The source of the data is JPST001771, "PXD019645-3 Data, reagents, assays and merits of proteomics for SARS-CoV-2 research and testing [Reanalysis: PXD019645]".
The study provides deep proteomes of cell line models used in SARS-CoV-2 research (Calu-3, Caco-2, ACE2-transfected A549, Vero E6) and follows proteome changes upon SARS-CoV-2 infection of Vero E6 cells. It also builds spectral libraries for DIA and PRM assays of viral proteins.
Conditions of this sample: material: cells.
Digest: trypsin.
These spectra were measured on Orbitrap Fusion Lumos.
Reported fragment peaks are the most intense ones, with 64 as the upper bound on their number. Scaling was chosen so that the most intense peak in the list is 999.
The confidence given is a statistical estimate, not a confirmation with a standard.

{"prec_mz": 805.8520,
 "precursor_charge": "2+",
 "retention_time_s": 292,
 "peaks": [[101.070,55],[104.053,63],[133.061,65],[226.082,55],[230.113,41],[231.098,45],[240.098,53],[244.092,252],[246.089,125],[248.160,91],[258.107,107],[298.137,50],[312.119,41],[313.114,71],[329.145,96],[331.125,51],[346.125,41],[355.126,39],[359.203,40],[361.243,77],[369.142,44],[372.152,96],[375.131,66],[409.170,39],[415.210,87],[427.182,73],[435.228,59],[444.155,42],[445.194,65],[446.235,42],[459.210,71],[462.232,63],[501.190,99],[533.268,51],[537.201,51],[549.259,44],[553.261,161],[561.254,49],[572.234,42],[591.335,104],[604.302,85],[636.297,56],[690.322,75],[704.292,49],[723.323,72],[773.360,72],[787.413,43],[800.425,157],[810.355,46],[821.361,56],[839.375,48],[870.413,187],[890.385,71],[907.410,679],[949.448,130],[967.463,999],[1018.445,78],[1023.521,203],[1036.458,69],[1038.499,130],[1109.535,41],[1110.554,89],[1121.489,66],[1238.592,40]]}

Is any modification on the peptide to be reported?
No, none to report.

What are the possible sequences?
MNESLEPSSSSGSNGK
Confidence in the match: 0.99

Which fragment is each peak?
y10 907.410
b2 246.089
y11-H2O 1018.445
y8 723.323
internal ESLE 459.210
y10-NH3 890.385
internal NES-H2O 313.114
y11 1036.458
b3 375.131
y5 462.232
M immonium 104.053
y7 636.297
internal NES 331.125
b6 704.292
y9 810.355
y6 549.259
b4-H2O 444.155

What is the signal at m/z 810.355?
The peak at m/z 810.355 is the ion y9, which here means the last 9 residues (SSSSGSNGK), charge 1+.